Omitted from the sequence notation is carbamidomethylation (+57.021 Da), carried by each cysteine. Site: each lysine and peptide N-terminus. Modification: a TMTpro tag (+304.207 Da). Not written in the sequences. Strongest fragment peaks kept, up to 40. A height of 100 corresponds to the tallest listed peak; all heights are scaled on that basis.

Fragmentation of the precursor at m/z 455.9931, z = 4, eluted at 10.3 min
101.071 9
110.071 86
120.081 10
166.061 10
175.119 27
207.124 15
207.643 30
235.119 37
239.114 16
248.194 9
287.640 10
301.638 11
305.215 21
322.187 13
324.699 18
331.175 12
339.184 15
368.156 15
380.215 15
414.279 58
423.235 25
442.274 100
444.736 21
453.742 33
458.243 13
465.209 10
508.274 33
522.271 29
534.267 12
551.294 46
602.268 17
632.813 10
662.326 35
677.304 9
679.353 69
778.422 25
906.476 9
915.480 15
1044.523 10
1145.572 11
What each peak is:
* 175.119 = y1 +R
* 322.187 = y2 +F
* 423.235 = y3 +T
* 551.294 = y4 +Q
* 679.353 = y5 +Q
* 778.422 = y6 +V
* 915.480 = y7 +H
* 458.243 = y7^2
* 1044.523 = y8 +E
* 1145.572 = y9 +T
* 442.274 = b1 +H
* 906.476 = b5
* 453.742 = b5^2
* 522.271 = b6^2 +H
* 534.267 = y4-17
* 662.326 = y5-17
* 331.175 = y5-18^2
* 632.813 = y10-18^2
* 380.215 = b4-18^2
* 444.736 = b5-18^2
* 414.279 = a1
* 207.124 = internal-PH-28
* 235.119 = internal-PH
* 239.114 = internal-HT
* 368.156 = internal-HTE
* 465.209 = internal-PHTE
* 602.268 = internal-PHTEH
* 101.071 = immonium Q
* 110.071 = immonium H
* 120.081 = immonium F
* 305.215 = tag ion
First choice: HPHTEHVQQTFR [99%]
Mods: only the fixed ones; Molecular formula: C74[13C]7H122N24[15N]2O22; Mass error: +1.7 ppm; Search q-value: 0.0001; Taxon: Mus musculus; Residues whose order the peaks leave open: P2-H3

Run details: The sample material stems from Mus musculus. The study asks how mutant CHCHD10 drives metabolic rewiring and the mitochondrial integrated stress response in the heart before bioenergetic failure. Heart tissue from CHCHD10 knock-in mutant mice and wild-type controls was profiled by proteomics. Sample conditions: material: heart. Proteins were proteolysed with trypsin. Run on Orbitrap Fusion Lumos, fragmented with HCD.